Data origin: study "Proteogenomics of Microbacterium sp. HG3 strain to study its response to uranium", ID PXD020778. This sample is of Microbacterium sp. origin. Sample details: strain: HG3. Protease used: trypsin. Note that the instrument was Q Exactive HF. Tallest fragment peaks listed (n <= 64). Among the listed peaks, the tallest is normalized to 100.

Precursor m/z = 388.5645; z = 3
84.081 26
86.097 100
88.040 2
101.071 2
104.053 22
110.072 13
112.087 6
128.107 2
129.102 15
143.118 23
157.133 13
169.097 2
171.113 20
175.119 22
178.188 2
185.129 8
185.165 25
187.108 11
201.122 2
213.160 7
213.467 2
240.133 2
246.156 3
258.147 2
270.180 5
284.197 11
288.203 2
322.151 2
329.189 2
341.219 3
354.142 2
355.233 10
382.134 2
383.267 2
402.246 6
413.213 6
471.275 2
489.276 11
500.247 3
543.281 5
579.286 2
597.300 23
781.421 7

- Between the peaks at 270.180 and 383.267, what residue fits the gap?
  The difference is 113.087, which corresponds to leucine or isoleucine (L/I), residue mass 113.084.

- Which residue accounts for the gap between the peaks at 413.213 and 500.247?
  The separation is 87.034, consistent with serine (S) at residue mass 87.032.

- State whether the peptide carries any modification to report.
  None to report.

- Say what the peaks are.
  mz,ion
413.213,y3+ +HEK
500.247,y4+ +S
597.300,y5+ +P
781.421,y7+ +AI
171.113,b2+ +VA
270.180,b3+ +V
383.267,b4+ +I
129.102,y1-H2O+
258.147,y2-H2O+
579.286,y5-H2O+
143.118,a2+
157.133,internal IA-CO
185.129,internal IA
185.165,internal VI-CO
213.160,internal VI
284.197,internal AVI
322.151,internal PSH
354.142,internal SHE
355.233,internal AVIA
84.081,Imm-K-NH3
86.097,Imm-L/I
110.072,Imm-H

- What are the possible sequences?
  VAVIAIPSHEK
P(correct): 99%

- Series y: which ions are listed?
  y3, y4, y5 and y7.

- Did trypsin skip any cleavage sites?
  Missed cleavages: none.